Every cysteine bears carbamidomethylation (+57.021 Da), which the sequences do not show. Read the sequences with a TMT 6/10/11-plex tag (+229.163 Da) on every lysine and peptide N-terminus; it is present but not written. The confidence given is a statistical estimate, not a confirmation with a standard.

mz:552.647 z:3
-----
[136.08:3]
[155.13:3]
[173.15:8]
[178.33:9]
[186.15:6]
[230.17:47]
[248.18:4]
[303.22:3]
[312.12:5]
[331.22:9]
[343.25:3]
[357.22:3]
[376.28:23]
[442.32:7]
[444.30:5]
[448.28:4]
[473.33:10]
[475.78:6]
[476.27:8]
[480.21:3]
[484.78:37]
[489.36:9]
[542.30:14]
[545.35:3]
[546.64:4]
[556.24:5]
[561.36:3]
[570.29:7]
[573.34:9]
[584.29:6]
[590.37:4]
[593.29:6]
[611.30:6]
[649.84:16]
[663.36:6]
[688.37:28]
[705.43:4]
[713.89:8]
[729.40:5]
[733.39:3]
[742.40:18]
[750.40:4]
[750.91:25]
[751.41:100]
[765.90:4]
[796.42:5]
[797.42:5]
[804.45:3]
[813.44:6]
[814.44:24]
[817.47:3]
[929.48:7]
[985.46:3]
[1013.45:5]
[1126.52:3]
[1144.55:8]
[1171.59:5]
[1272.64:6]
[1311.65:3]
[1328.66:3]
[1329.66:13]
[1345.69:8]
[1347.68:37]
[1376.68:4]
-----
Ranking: unidentified
Neutral mass: 1654.919 Da

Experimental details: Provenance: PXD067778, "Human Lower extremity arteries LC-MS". Taxonomy: Homo sapiens. Recorded for this sample: material: lower extremity artery. Proteins were cut into peptides with trypsin. Instrument and fragmentation method: TripleTOF 5600, HCD.